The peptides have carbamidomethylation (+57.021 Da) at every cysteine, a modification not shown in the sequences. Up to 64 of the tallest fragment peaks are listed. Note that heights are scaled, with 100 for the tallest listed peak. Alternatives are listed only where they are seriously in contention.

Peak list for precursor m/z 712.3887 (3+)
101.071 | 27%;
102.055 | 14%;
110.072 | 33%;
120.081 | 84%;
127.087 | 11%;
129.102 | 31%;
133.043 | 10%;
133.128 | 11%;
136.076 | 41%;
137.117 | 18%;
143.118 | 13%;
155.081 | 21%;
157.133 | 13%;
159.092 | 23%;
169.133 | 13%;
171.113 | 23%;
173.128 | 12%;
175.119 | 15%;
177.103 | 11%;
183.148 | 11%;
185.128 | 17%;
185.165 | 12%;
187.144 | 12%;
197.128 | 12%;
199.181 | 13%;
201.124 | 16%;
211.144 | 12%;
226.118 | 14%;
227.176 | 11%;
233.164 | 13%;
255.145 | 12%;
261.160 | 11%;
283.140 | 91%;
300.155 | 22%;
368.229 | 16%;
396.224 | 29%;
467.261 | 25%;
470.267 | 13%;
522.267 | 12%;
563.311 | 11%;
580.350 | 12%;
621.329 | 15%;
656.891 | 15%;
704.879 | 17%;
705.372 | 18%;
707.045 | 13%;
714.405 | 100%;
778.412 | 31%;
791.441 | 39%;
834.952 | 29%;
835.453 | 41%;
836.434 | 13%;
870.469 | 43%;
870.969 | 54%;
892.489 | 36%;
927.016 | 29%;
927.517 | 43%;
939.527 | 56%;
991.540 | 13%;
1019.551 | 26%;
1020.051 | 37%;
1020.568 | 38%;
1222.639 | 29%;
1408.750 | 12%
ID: PGQLALFSVSDKTGLVEFAR
How sure: 99%
Also possible: nothing close
Error: +0.9 ppm
Protein match: Bifunctional purine biosynthesis protein ATIC (ATIC, P31939)
Neutral mass: 2134.144 Da
Annotation: y1+ = 175.119 | y4+ = 522.267 | y5+ = 621.329 | y7+ = 791.441 | y8+ = 892.489 | y11+ = 1222.639 | y13+ = 1408.750 | y13++ = 704.879 | y14++ = 778.412 | y15++ = 834.952 | y16++ = 870.469 | y17++ = 927.016 | y19++ = 1019.551 | b2+ = 155.081 | b3+ = 283.140 | b4+ = 396.224 | b5+ = 467.261 | b6+ = 580.350 | a2+ = 127.087 | a3+ = 255.145 | a4+ = 368.229 | internal GL-CO = 143.118 | internal LA-CO = 157.133 | internal GL = 171.113 | internal LA = 185.128 | internal LF-CO = 233.164 | internal LF = 261.160 | Q immonium = 101.071 | E immonium = 102.055 | F immonium = 120.081 | y15++ isotope = 835.453 | y16++ isotope = 870.969 | y17++ isotope = 927.517 | y19++ isotope = 1020.051

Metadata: In terms of species, the sample is from Homo sapiens. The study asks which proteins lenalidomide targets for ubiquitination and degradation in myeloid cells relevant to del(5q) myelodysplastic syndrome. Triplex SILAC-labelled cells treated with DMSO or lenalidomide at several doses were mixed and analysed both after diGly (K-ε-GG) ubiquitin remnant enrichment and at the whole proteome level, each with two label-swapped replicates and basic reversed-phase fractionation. The data were collected using HCD fragmentation.